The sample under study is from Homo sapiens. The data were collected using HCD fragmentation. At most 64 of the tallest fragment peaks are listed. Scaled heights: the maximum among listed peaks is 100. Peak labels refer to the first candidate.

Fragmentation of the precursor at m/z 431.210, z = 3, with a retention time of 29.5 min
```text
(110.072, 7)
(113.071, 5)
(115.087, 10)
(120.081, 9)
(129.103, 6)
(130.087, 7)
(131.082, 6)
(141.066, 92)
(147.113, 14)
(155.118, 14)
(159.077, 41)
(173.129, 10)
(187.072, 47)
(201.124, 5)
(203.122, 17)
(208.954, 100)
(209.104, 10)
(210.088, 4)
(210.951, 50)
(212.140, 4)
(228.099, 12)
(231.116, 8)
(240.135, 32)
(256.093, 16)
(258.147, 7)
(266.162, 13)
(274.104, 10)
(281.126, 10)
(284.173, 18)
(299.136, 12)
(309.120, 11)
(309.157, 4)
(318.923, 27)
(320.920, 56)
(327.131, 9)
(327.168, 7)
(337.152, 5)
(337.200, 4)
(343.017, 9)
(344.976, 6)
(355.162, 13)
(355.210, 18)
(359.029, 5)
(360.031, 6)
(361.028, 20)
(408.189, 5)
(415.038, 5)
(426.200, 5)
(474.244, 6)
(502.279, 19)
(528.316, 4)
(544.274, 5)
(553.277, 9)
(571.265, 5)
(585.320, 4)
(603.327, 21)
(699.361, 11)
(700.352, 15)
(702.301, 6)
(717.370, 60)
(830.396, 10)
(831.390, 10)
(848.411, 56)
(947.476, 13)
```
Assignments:
| m/z | ion |
|---|---|
| 110.072 | H immonium |
| 120.081 | F immonium |
| 129.103 | y1-18 |
| 130.087 | y1-17 |
| 147.113 | y1 |
| 159.077 | a2 |
| 187.072 | b2 |
| 240.135 | internal GTV-18 |
| 256.093 | internal DGT-18 |
| 258.147 | internal GTV |
| 266.162 | y2-18 |
| 274.104 | internal DGT |
| 284.173 | y2 |
| 327.131 | b4-18 |
| 337.200 | y3-18 |
| 355.210 | y3 |
| 426.200 | b5-18 |
| 474.244 | y8(2+) |
| 502.279 | y4 |
| 544.274 | y10-18(2+) |
| 553.277 | y10(2+) |
| 585.320 | y5-18 |
| 603.327 | y5 |
| 699.361 | y6-18 |
| 717.370 | y6 |
| 830.396 | y7-18 |
| 831.390 | y7-17 |
| 848.411 | y7 |
| 947.476 | y8 |
Match: ADGTVMNTFAHK, 99%
Modified residues: none | Calculated monoisotopic mass: 1290.6027 Da | Intensity explained: 46% | Precursor neutral mass: 1290.608 Da | Order not fixed by the main ion series: A1-D2, G3-T4